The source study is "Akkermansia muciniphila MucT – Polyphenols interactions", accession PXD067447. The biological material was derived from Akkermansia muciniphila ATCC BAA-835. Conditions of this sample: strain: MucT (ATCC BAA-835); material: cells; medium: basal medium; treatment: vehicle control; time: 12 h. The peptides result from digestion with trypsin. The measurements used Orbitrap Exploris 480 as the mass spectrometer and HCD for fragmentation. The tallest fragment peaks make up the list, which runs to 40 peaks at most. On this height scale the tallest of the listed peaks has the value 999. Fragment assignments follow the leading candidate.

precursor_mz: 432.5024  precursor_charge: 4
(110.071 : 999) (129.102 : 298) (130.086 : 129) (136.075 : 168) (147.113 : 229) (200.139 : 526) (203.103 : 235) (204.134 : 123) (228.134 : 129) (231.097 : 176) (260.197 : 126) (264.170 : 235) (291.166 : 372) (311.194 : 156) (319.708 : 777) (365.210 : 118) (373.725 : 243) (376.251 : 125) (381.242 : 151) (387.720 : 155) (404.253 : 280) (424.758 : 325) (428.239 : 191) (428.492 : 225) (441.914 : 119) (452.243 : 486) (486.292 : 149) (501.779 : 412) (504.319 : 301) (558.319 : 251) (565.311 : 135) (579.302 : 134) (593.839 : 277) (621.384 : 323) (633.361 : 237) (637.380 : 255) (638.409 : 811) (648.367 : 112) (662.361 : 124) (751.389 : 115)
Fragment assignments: 147.113 (y1), 204.134 (y2), 291.166 (y3), 404.253 (y4), 637.380 (b6), 387.720 (b7²⁺), 452.243 (b8²⁺), 501.779 (b9²⁺), 558.319 (b10²⁺), 593.839 (b11²⁺), 662.361 (b12²⁺), 441.914 (b12³⁺), 129.102 (y1-H2O), 130.086 (y1-NH3), 565.311 (y11-H2O²⁺), 428.239 (prec-NH3⁴⁺), 110.071 (immonium H), 428.492 (prec-NH3⁴⁺ iso1)
Suggested sequence: VRLPNGHEVLAHISGK - probable, 90%
PTMs: none
Calculated mass: 1725.9638 Da
Precursor error: +9.6 ppm
Bond coverage: 10 of 15
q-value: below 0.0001
Species: Akkermansia muciniphila
Order not shown by the fragments: V1-G6